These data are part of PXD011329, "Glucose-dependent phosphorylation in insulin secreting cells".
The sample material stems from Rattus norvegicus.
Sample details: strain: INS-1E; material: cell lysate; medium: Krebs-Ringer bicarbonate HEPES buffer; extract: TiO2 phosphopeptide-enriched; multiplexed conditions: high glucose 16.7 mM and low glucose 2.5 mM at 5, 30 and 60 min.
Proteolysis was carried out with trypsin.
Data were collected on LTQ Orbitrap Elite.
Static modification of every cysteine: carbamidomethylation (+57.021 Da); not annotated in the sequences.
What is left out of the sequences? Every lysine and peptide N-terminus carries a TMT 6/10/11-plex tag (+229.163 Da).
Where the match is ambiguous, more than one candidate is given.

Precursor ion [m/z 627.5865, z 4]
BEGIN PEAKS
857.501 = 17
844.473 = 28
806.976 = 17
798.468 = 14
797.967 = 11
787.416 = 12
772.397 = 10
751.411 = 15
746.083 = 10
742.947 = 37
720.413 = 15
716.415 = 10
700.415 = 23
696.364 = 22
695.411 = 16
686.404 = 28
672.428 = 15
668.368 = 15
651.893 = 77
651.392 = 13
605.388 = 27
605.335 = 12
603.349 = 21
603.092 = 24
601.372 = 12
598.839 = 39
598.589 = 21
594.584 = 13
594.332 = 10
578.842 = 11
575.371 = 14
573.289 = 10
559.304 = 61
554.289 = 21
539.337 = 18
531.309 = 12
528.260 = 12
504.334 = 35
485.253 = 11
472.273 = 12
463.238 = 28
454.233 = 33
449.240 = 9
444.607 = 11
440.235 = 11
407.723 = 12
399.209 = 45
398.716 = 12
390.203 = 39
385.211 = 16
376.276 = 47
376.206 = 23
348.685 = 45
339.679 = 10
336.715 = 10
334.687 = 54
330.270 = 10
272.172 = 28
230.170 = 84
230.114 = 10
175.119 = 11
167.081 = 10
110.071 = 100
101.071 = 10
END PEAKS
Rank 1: QGGSHTQIS(ph)PQKDTQK
Confidence: almost certain
PTMs: phosphorylation on S9
Precursor error: +0.8 ppm
Intensity explained: 61%
Backbone bonds with an ion: 11 of 15
Source protein: Methylcytosine dioxygenase TET (Tet2, A0ABK0LWH5)
Location: 881-896
Organism: Rattus norvegicus
Residues the ladder does not order: Q1-G3, I8-S9, P10-Q11
Peak labels:
376.276	y1
504.334	y2
605.388	y3
720.413	y4
539.337	y5(2+)
651.893	y7(2+)
472.273	b3
559.304	b4
696.364	b5
348.685	b5(2+)
399.209	b6(2+)
463.238	b7(2+)
686.404	y8-98(2+)
742.947	y9-98(2+)
806.976	y10-98(2+)
857.501	y11-98(2+)
339.679	b5-18(2+)
390.203	b6-18(2+)
454.233	b7-18(2+)
554.289	b9-98(2+)
531.309	a4
668.368	a5
603.092	parent-98(4+)
230.114	internal-TQ
101.071	immonium Q
110.071	immonium H
230.170	whole tag